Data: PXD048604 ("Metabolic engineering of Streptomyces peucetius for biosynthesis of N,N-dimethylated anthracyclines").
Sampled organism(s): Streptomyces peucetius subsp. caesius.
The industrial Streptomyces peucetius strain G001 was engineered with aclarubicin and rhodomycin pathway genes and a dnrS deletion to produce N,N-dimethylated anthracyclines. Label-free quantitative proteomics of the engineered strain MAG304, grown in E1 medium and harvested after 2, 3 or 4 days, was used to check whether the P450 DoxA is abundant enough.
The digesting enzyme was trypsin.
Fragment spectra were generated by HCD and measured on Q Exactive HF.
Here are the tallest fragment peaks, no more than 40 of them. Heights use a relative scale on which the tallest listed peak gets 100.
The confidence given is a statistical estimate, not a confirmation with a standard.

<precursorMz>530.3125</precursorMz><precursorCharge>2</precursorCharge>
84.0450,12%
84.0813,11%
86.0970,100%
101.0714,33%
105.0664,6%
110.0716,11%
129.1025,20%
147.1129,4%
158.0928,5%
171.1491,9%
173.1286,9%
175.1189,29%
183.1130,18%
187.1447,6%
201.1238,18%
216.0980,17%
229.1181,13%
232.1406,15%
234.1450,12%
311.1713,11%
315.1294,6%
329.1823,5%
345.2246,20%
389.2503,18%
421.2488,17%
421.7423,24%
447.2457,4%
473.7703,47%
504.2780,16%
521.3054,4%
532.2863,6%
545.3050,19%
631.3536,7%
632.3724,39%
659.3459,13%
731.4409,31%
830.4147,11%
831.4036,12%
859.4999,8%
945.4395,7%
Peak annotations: y1 +R 175.1189, y3 +TL 389.2503, y4 +D 504.2780, y5 +K 632.3724, y6 +V 731.4409, y7 +Q 859.4999, y8++ +S 473.7703, b2 +IS 201.1238, b3 +Q 329.1823, y1-NH3 158.0928, y7-H2O++ 421.2488, y7-NH3++ 421.7423, b2-H2O 183.1130, b3-H2O 311.1713, a2 173.1286, parent-H2O++ 521.3054, internal SQ 216.0980, imm(Q-NH3) 84.0450, imm(K-NH3) 84.0813, imm(L/I) 86.0970, imm(Q) 101.0714
Peptide: ISQVKDTLR
Conf.: 99%
PTMs: none
Molecular formula: C45H82N14O15
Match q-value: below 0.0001
Precursor neutral mass: 1058.610 Da
Likely also present: LDGNNAELGR/2 at m/z 529.77, with b2 229.1181, y2 232.1406, y3 345.2246, y5 545.3050, y6 659.3459, y8 830.4147, y9 945.4395